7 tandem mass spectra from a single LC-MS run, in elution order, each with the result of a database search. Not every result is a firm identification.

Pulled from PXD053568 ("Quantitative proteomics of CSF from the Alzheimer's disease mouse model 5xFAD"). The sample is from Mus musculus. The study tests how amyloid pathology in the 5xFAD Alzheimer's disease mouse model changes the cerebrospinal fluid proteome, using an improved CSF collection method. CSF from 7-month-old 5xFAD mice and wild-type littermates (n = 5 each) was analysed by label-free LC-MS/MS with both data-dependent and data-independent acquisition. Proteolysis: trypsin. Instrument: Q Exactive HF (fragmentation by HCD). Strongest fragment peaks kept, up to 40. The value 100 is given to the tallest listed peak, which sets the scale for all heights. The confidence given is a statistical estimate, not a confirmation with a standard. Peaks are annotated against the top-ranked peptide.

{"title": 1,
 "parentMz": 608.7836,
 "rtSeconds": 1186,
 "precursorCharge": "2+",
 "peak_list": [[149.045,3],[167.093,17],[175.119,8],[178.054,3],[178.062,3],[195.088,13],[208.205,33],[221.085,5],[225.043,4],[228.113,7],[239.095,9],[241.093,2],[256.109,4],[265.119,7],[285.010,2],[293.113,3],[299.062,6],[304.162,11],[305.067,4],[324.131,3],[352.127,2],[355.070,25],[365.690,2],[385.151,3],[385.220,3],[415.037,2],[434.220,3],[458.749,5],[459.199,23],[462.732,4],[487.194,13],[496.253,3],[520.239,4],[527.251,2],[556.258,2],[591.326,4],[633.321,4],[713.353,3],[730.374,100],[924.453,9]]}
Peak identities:
  167.093 int. GH-CO
  175.119 y1
  195.088 int. GH
  265.119 a2
  293.113 b2
  304.162 y2
  324.131 int. EGH
  365.690 y6++
  434.220 y7++
  459.199 a4
  462.732 y8++
  487.194 b4
  520.239 y4
  527.251 y9++
  556.258 int. PLSEE
  633.321 y5
  713.353 y6-NH3
  730.374 y6
  924.453 y8
Sequences that fit:
* YEGHPLSEER, probability 99%
Theoretical neutral mass: 1215.5520 Da
Organism: Mus musculus
Cleavage: one end was not made by the enzyme
Stretches of unproven order: S7-E8

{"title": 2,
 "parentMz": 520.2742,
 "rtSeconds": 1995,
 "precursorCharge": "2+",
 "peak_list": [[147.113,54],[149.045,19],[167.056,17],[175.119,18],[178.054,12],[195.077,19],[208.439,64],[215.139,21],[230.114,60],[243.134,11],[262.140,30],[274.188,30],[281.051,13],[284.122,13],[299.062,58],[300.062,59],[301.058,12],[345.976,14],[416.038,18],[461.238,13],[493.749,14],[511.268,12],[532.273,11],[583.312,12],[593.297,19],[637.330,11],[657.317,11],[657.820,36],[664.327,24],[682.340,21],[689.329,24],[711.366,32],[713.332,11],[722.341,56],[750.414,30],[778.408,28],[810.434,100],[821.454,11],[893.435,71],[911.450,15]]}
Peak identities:
  147.113 y1
  230.114 b2
  284.122 y2
  461.238 y8-NH3++
  511.268 prec-H2O++
  583.312 y5
  711.366 y6
  810.434 y7
  893.435 b8
Sequences that fit:
* TQVQSVIDK plus a sodium ion in place of a proton (+21.982 Da), site not determined, probability 90%
Organism: Mus musculus

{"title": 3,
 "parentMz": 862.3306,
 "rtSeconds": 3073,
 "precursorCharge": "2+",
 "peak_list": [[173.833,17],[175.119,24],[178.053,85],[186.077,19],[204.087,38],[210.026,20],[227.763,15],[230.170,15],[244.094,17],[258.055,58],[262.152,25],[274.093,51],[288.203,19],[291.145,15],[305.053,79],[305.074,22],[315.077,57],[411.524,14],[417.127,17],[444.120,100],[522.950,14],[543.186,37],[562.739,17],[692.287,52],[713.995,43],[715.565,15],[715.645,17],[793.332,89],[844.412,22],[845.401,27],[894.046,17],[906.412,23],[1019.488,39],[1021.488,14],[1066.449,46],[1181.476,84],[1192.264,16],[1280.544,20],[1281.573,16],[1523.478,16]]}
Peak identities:
  175.119 y1
  258.055 b2
  262.152 y2
  315.077 b3
  444.120 b4
  543.186 b5
  692.287 y6
  793.332 y7
  906.412 y8
  1066.449 y9
  1181.476 y10
  1280.544 y11
Sequences that fit:
* C[+57.0215]N[-17.0265]GEVDC[+57.0215]ITGEDESR, probability 75%
* anything else, probability 25%

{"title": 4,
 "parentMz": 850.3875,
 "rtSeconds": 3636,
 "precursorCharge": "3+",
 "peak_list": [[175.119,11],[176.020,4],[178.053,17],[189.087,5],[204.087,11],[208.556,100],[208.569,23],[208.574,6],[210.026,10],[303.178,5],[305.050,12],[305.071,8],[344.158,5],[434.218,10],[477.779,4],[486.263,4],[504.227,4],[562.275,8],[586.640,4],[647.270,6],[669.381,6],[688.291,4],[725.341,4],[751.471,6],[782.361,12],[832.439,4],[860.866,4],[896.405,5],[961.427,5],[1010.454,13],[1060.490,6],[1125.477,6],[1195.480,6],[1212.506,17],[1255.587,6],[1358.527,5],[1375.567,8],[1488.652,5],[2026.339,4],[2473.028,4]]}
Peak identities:
  175.119 y1
  189.087 b2
  303.178 y2
  344.158 int. SQQ
  434.218 y3
  504.227 b5
  562.275 y4
  688.291 y11++
  725.341 y5
  782.361 y6
  896.405 y7
  961.427 b9
  1010.454 y8
  1060.490 b10
  1125.477 y9
  1195.480 y10-NH3
  1212.506 y10
  1375.567 y11
  1488.652 y12
Sequences that fit:
* TSSDLNSQQVLYSDNNGYQMQR selected as M+1, probability 99%
Theoretical neutral mass: 2547.1296 Da
Organism: Mus musculus
Stretches of unproven order: T1-S2, S3-L5, N6-Q9

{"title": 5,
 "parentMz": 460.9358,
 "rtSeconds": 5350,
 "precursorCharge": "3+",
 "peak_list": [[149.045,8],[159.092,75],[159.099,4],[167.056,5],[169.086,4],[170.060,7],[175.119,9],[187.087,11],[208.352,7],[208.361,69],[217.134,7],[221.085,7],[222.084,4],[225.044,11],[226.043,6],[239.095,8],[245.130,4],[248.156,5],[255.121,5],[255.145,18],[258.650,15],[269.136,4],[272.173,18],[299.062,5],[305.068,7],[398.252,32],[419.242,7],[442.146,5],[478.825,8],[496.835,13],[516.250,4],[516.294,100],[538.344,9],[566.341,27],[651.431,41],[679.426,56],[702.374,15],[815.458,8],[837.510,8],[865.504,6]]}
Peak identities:
  159.092 immonium W
  175.119 y1
  217.134 int. PF-CO
  245.130 int. PF
  248.156 b4++
  255.145 y2-NH3
  258.650 y4++
  272.173 y2
  398.252 b3
  419.242 y3
  516.294 y4
  538.344 a5
  566.341 b5
  651.431 a6
  679.426 b6
  702.374 y5
  815.458 y6
  837.510 a7
  865.504 b7
Sequences that fit:
* RLQPALWPFPR, probability 99%
Theoretical neutral mass: 1379.7826 Da
Organism: Mus musculus
Cleavage: one end was not made by the enzyme
Stretches of unproven order: R1-Q3

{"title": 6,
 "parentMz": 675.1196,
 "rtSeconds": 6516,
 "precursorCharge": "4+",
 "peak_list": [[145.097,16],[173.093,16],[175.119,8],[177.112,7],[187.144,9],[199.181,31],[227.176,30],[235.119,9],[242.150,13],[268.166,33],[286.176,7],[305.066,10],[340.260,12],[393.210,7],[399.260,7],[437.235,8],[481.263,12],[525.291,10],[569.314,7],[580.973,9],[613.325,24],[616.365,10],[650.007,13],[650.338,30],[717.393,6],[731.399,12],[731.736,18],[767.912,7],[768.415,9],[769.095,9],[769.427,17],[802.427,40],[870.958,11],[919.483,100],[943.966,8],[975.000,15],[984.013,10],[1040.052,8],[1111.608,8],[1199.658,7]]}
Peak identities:
  145.097 a2
  173.093 b2
  175.119 y1
  268.166 b3-H2O
  286.176 b3
  399.260 b4
  616.365 y10++
  717.393 y12++
  731.399 y6-NH3
  767.912 y13++
  768.415 y13++ iso1
Sequences that fit:
* ATLLLIQP[+15.9949]HC[+57.0215]TSDLDRVEALIFR, probability 25%
* ATLLLIQPH[+15.9949]C[+57.0215]TSDLDRVEALIFR, probability 15%
* anything else, probability 60%
Too few site-determining ions to place the modification firmly.

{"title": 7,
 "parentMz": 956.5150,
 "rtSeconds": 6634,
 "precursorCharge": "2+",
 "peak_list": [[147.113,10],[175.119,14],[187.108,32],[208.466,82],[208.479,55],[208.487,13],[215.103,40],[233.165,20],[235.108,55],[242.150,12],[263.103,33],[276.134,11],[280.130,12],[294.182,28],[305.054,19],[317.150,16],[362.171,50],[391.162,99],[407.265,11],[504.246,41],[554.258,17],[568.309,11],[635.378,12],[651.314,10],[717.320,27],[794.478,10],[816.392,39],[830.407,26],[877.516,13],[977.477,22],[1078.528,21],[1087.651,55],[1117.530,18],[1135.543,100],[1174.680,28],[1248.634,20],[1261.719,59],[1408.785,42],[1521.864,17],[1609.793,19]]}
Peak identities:
  147.113 y1
  235.108 a2
  242.150 int. QL
  263.103 b2
  276.134 int. FQ
  294.182 y2
  391.162 b3
  407.265 y3
  504.246 b4
  568.309 int. PLGK[+57.0215]D
  635.378 y5
  651.314 b5
  877.516 y7
  1087.651 y9
  1174.680 y10
  1261.719 y11
  1408.785 y12
  1521.864 y13
Sequences that fit:
* DFQLFSSPLGK[+57.0215]DLLFK, probability 70%
* anything else, probability 30%